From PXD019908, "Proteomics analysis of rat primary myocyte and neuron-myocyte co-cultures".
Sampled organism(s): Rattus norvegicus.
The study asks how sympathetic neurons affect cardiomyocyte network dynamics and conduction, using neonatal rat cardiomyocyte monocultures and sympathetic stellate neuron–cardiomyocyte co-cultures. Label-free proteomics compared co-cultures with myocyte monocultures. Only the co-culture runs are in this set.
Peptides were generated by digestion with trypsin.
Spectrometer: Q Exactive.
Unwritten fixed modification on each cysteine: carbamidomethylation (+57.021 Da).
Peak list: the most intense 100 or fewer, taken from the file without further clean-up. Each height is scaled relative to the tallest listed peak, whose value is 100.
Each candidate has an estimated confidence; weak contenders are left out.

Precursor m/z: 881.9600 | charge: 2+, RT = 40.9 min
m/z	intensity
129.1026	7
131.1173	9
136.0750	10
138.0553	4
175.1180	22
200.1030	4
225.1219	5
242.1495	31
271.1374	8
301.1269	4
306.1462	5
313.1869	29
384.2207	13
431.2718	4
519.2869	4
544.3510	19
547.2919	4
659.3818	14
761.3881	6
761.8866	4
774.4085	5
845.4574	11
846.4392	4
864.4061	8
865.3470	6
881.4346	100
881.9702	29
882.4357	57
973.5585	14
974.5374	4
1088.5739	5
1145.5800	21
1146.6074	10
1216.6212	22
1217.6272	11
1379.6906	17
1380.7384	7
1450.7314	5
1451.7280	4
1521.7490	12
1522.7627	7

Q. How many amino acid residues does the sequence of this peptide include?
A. 16 amino acid residues.

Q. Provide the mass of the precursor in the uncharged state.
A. 1761.905 Da, from (m/z − 1.00728) × 2.

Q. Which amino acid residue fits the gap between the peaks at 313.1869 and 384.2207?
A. The gap amounts to 71.0338; the matching residue is alanine (A) at residue mass 71.0371.

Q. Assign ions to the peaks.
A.
y1 +R 175.1180
y3 +QK 431.2718
y4 +I 544.3510
y5 +D 659.3818
y6 +D 774.4085
y7 +A 845.4574
y8 +K 973.5585
y9 +D 1088.5739
y10 +G 1145.5800
y11 +A 1216.6212
y12 +Y 1379.6906
y13 +A 1450.7314
y14 +A 1521.7490
y14^2 761.3881
b2 +LQ 242.1495
b3 +A 313.1869
b4 +A 384.2207
b5 +Y 547.2919
b2-NH3 225.1219
int. QA 200.1030
int. QAA 271.1374
int. AAY 306.1462
imm. Y 136.0750
y14^2 M+1 761.8866
y11 M+1 1217.6272
y13 M+1 1451.7280
y14 M+1 1522.7627

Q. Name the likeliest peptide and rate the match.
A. LQAAYAGDKADDIQKR, probability 90%

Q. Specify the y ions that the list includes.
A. y1, y3, y4, y5, y6, y7, y8, y9, y10, y11, y12, y13 and y14.

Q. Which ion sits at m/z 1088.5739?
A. That peak, m/z 1088.5739, is y9: the last 9 residues (DKADDIQKR), charge 1+.

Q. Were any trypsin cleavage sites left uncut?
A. Missed sites: 2, after K9 and K15.

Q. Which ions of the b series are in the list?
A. b2, b3, b4 and b5.